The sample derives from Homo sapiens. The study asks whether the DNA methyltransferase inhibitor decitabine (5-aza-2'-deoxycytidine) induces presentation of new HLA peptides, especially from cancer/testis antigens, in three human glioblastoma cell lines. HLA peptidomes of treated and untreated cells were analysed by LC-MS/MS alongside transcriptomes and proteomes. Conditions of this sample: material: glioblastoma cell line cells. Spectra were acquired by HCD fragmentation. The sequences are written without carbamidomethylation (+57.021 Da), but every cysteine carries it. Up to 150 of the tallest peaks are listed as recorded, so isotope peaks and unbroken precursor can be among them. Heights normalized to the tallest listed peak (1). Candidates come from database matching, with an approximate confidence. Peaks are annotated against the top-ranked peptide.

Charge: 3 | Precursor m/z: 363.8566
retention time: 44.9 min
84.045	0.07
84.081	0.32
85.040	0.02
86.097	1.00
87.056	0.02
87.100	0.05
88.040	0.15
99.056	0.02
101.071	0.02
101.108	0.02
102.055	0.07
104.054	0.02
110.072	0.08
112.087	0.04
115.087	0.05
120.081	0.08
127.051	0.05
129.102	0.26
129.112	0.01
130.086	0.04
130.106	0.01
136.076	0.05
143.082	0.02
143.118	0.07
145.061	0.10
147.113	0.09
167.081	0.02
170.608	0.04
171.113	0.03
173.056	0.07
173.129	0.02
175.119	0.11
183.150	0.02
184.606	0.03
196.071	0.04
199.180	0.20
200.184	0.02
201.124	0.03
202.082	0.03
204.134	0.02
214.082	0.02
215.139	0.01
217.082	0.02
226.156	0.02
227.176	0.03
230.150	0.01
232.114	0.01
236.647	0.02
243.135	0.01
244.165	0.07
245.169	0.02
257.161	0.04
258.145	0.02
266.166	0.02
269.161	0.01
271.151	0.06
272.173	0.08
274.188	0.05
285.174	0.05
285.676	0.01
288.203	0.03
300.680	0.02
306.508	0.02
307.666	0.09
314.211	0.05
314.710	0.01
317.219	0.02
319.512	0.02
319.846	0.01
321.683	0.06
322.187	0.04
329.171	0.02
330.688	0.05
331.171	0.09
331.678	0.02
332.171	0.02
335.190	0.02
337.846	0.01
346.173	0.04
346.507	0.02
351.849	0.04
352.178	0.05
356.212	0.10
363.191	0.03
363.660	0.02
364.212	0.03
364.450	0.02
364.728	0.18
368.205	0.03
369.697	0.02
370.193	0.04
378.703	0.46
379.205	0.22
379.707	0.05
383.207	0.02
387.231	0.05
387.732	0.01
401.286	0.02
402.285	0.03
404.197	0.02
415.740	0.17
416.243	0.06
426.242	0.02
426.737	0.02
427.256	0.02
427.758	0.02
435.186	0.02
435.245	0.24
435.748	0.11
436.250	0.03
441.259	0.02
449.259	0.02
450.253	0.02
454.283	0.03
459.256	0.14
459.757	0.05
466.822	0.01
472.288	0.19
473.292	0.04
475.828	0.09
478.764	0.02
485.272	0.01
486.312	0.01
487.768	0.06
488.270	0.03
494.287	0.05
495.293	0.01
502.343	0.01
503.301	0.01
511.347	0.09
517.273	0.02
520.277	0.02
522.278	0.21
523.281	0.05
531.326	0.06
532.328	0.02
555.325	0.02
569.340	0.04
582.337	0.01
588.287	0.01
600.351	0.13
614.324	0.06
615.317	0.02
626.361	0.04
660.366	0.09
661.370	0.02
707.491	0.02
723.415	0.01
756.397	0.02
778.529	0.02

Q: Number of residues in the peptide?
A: Peptide length = 10 residues.

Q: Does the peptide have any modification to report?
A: No modification to report.

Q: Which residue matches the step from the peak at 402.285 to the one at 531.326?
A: The gap is 129.041, which matches glutamate (E), residue mass 129.043.

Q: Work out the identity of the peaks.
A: imm. E-18 = 84.045, imm. K-17 = 84.081, imm. L/I = 86.097, imm. L/I 13C = 87.100, a1 = 88.040, imm. K = 101.108, imm. E = 102.055, imm. R-17 = 112.087, imm. R = 129.112, a2 = 145.061, b2 = 173.056, y1 = 175.119, int GSG = 202.082, y2-17 = 257.161, int SGL = 258.145, y4^2 = 266.166, y2 = 274.188, y8^3 = 306.508, y5-18^2 = 321.683, y5-18^2 13C = 322.187, y5^2 = 330.688, y6^2 = 387.231, y6^2 13C = 387.732, y3 = 402.285, y7^2 = 415.740, y7^2 13C = 416.243, y8-18^2 = 450.253, y8^2 = 459.256, y8^2 13C = 459.757, y9-18^2 = 478.764, y9^2 = 487.768, y9^2 13C = 488.270, y4 = 531.326, y4 13C = 532.328, y5 = 660.366, y5 13C = 661.370

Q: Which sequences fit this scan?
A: DGSGLEEKVR [99%]